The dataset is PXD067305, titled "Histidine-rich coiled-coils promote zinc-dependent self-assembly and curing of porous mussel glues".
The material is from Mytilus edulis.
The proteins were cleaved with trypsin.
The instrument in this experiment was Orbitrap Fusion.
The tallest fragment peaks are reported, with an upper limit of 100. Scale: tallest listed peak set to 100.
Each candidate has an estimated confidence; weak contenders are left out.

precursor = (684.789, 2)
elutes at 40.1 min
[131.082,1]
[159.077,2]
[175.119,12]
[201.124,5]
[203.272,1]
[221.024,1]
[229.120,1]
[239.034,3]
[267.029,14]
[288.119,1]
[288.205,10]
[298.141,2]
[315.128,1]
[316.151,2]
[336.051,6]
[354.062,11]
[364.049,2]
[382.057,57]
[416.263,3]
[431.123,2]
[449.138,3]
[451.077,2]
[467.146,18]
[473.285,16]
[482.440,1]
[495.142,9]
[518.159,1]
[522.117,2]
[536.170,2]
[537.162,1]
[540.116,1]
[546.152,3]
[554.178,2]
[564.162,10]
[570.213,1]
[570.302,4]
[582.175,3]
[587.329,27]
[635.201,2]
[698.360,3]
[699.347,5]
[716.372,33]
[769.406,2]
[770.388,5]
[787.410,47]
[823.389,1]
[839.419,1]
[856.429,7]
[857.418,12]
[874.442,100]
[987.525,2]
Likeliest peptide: C[Trioxidation]DDLSAENGQLR
Conf.: probable, 85%
Elemental formula: C51H85N17O25S
Calculated monoisotopic mass: 1367.5623 Da
Matched intensity: 93%
Protein: Paramyosin (MEDL_24660, A0A8S3RM96)
Protein's organism: Mytilus edulis
Neutral mass: 1367.563 Da
Identified fragments: 131.08: internal SA-CO; 159.08: internal SA; 175.12: y1; 201.12: internal LS; 229.12: internal DL; 239.03: a2; 267.03: b2; 288.12: internal SAE; 288.21: y2; 298.14: internal DLS-H2O; 316.15: internal DLS; 354.06: a3; 364.05: b3-H2O; 382.06: b3; 416.26: y3; 467.15: a4; 473.29: y4; 495.14: b4; 554.18: a5; 564.16: b5-H2O; 570.30: y5-NH3; 582.18: b5; 587.33: y5; 635.20: b6-H2O; 698.36: y6-H2O; 699.35: y6-NH3; 716.37: y6; 769.41: y7-H2O; 770.39: y7-NH3; 787.41: y7; 856.43: y8-H2O; 857.42: y8-NH3; 874.44: y8; 987.53: y9